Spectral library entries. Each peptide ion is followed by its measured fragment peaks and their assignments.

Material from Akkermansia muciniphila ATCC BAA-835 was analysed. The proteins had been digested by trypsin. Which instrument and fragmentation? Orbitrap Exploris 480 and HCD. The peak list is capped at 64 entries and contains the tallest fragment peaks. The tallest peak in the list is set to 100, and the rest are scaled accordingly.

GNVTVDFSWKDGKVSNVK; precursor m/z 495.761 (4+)
101.071 9
120.081 39 imm F
127.050 24
129.102 90 y1-H2O
130.086 7 y1-NH3
147.113 15 y1
155.045 23 b2-NH3
157.097 9
159.092 13 imm W
169.097 11 int. VS-H2O
172.072 58 b2
173.128 75 int. VT-CO
183.113 8 int. VT-H2O
186.124 8 int. GK
187.108 7 int. VS
201.123 27 int. VT
215.103 8 int. VD
215.139 7
226.119 33
235.107 13 int. FS
263.103 6 int. DF
316.149 6 int. TVD
327.167 12
337.152 6
350.199 11
350.700 19
355.162 12 b4-NH3
366.225 20 y7++
402.236 11
447.256 18 y4
465.924 7
487.789 8 y9++
504.263 7
536.951 9 y14+++
546.325 17 y5
580.307 6
580.823 13 y10++
608.329 25
619.819 6
620.312 10
622.357 8
624.342 33 y11++
629.342 7
634.293 9
635.291 14
636.850 12
664.870 55
666.360 12
686.332 9
693.393 10
694.370 23
697.874 37 y12++
731.443 9 y7
746.388 9 y13-H2O++
746.883 9 y13-NH3++
755.389 100 y13++
804.924 20 y14++
840.454 7
841.465 10
846.469 24 y8
855.448 10 y15++
912.497 7
927.507 9
974.560 12 y9
Match probability: 0.99